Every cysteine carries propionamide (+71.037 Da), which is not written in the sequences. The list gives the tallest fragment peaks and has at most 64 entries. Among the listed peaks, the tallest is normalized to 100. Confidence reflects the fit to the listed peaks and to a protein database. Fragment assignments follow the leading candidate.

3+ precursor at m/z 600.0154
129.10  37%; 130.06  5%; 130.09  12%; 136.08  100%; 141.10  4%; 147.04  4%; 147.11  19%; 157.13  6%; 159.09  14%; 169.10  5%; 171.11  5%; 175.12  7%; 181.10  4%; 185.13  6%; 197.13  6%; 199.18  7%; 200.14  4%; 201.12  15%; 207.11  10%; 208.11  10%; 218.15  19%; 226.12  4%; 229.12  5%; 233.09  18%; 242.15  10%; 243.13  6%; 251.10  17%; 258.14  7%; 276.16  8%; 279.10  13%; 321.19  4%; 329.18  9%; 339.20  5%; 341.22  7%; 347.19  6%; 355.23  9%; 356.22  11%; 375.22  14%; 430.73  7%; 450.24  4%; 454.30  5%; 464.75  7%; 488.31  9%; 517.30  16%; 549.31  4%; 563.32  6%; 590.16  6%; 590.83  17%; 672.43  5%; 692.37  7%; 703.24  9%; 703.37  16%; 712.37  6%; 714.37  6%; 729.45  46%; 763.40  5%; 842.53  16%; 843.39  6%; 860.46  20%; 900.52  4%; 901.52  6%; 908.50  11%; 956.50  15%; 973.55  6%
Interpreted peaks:
147.11,y1 +K
276.16,y2 +E
375.22,y3 +V
488.31,y4 +I
672.43,y6 +AL
729.45,y7 +G
842.53,y8 +L
356.22,b3 +KNL
714.37,b6 +KDD
956.50,b8 +EL
129.10,y1-18
130.09,y1-17
258.14,y2-18
226.12,b2-17
339.20,b3-17
242.15,int. LGA
355.23,int. LLGA
Candidate: KNLKDDELLGALIVEK, confident
Mods: none; Explained intensity: 32%; Backbone bonds with an ion: 9 of 15; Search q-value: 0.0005; Measured neutral mass: 1797.024 Da

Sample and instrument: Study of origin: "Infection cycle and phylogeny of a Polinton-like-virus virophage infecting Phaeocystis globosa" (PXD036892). Conditions of this sample: method: Q Exactive HF. The proteins underwent trypsin digestion. Fragmentation: HCD.